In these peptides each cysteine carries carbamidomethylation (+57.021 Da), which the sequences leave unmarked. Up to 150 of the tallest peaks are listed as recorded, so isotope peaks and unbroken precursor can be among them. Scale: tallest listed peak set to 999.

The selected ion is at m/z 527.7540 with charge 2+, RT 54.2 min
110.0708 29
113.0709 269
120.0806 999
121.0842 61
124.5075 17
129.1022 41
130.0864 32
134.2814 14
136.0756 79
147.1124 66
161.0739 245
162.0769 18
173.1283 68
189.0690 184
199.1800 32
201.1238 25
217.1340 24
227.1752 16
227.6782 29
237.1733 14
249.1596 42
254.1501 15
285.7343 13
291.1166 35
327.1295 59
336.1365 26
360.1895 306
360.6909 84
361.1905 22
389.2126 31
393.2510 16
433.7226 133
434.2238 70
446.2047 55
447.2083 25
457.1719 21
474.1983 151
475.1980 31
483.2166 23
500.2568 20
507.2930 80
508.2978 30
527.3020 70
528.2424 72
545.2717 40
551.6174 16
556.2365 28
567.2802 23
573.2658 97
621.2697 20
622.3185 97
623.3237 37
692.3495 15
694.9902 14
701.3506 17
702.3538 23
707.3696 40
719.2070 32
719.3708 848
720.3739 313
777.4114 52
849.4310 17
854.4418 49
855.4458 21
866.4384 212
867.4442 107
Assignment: GMFPDNFVK, 0.99
Modifications: none
Precursor mass error: -1.8 ppm
Matched intensity: 75%
Observed mass: 1053.493 Da
Stretches of unproven order: G1-M2, F7-V8
Peak assignments:
imm(F): 120.0806
imm(F) M+1: 121.0842
y1-H2O: 129.1022
y1-NH3: 130.0864
y1: 147.1124
a2: 161.0739
a2 M+1: 162.0769
b2: 189.0690
y4^2: 254.1501
int PDN: 327.1295
b3: 336.1365
y6^2: 360.1895
y6^2 M+1: 360.6909
y6^2 M+2: 361.1905
y3: 393.2510
y7^2: 433.7226
y7^2 M+1: 434.2238
int FPDN: 474.1983
int FPDN M+1: 475.1980
y4: 507.2930
y4 M+1: 508.2978
int PDNFV: 573.2658
y5: 622.3185
y5 M+1: 623.3237
y6: 719.3708
y6 M+1: 720.3739
y7: 866.4384
y7 M+1: 867.4442

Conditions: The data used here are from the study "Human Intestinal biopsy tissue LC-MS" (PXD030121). Material from Homo sapiens was analysed. The sample: material: colon biopsy tissue; clinical group: severe ulcerative colitis; treatment: none (no infliximab history). Cleavage enzyme: trypsin. Spectra were recorded on Orbitrap Exploris 480 using HCD fragmentation.